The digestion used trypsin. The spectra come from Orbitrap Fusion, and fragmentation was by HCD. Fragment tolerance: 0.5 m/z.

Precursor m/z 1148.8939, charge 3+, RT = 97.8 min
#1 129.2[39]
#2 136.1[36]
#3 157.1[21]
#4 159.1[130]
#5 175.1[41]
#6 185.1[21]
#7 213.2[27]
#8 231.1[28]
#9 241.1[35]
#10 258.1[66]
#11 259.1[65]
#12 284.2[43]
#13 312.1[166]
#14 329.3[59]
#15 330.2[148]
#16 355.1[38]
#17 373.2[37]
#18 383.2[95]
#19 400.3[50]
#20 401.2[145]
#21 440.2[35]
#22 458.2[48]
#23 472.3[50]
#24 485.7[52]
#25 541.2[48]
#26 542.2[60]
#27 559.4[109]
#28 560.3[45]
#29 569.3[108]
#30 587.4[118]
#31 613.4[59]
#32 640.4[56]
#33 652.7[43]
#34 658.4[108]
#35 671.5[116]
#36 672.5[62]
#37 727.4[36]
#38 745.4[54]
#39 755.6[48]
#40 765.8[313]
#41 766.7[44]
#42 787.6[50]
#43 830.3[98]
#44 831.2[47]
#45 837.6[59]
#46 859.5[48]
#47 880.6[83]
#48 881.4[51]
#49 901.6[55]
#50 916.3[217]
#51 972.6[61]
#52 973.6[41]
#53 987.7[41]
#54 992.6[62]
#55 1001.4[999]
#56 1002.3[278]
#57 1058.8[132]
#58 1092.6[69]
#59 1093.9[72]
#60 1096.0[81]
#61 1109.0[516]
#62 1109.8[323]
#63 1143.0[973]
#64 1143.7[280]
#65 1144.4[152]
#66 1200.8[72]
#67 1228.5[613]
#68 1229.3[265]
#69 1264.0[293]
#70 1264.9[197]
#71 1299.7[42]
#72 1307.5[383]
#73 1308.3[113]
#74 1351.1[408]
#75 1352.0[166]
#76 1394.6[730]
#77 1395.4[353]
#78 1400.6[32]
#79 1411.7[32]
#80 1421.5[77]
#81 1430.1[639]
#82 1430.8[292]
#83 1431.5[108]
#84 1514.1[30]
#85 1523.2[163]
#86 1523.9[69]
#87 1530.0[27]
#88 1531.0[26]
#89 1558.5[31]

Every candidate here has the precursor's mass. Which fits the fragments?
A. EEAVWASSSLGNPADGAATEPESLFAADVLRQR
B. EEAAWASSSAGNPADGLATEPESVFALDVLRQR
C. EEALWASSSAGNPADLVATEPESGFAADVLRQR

EEAAWASSSAGNPADGLATEPESVFALDVLRQR (B). A count of matched b and y ions gives 7 for A, 29 for B and 6 for C.

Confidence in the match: confident
What each peak is: 157.1 is y1-H2O, 159.1 is imm W, 175.1 is y1, 231.1 is a2, 241.1 is b2-H2O, 312.1 is b3-H2O, 330.2 is b3, 383.2 is b4-H2O, 401.2 is b4, 559.4 is y9++ or a5, 569.3 is b5-H2O, 587.4 is b5, 658.4 is b6, 671.5 is y5, 672.5 is y5 isotope, 727.4 is b7-H2O, 745.4 is b7, 765.8 is y13++, 830.3 is y14++, 880.6 is y15++, 916.3 is y16++, 1001.4 is y18++, 1058.8 is y19++, 1144.4 is b12-NH3, 1228.5 is y23++, 1264.0 is y24++, 1307.5 is y25++, 1351.1 is y26++, 1394.6 is y27++, 1430.1 is y28++, 1523.2 is y29++, 1530.0 is y13, 1531.0 is y13 isotope, 1558.5 is y30++